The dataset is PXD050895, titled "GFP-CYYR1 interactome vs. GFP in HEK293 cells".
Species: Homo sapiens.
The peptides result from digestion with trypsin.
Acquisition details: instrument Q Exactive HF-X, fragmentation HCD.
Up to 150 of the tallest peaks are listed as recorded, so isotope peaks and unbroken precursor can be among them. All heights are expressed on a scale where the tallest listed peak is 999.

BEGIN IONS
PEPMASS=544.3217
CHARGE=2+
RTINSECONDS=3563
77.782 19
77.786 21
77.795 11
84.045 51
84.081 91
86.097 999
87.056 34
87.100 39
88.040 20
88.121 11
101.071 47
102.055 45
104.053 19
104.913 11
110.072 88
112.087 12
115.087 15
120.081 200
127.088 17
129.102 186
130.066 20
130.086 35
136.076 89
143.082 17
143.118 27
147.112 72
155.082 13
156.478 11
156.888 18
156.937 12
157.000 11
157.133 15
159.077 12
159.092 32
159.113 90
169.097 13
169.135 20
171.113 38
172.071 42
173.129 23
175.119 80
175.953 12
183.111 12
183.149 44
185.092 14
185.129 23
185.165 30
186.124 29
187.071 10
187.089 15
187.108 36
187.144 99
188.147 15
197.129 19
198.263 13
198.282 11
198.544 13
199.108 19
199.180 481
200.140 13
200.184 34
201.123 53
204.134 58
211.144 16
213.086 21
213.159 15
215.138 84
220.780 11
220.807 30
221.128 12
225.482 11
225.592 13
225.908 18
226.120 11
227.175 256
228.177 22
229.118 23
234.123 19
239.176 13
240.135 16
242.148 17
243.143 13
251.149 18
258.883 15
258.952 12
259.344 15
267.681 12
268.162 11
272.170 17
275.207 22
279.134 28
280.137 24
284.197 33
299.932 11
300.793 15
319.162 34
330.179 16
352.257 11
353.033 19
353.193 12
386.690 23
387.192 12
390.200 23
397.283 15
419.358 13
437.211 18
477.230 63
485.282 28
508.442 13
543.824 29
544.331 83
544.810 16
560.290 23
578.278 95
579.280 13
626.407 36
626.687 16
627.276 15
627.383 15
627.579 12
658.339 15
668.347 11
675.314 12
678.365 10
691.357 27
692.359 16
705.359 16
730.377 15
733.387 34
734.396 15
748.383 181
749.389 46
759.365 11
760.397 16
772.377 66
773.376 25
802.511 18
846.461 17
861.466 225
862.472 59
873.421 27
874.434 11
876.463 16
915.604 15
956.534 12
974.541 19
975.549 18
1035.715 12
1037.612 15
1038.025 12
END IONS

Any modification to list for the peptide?
No, none to report.

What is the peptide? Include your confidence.
* LLLGLTSADGK	confident, 99%

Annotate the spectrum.
- imm K-17, 84.081
- imm L/I, 86.097
- imm L/I+i, 87.100
- imm D, 88.040
- y1-18, 129.102
- y1-17, 130.086
- internal LG-28, 143.118
- y1, 147.112
- internal SA, 159.077
- internal LG, 171.113
- y2-18, 186.124
- internal AD, 187.071
- y2-17, 187.108
- internal LT-28, 187.144
- internal LT-28+i, 188.147
- internal LT-18, 197.129
- a2, 199.180
- a2+i, 200.184
- y2, 204.134
- internal LT, 215.138
- b2, 227.175
- b2+i, 228.177
- internal LLG, 284.197
- y3, 319.162
- y4, 390.200
- b4, 397.283
- y5, 477.230
- y6, 578.278
- y6+i, 579.280
- y7, 691.357
- y7+i, 692.359
- y8-18, 730.377
- y8, 748.383
- y8+i, 749.389
- y9, 861.466
- y9+i, 862.472
- y10-18, 956.534
- y10, 974.541
- y10+i, 975.549

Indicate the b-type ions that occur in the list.
b2 and b4.

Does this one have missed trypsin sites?
None were missed.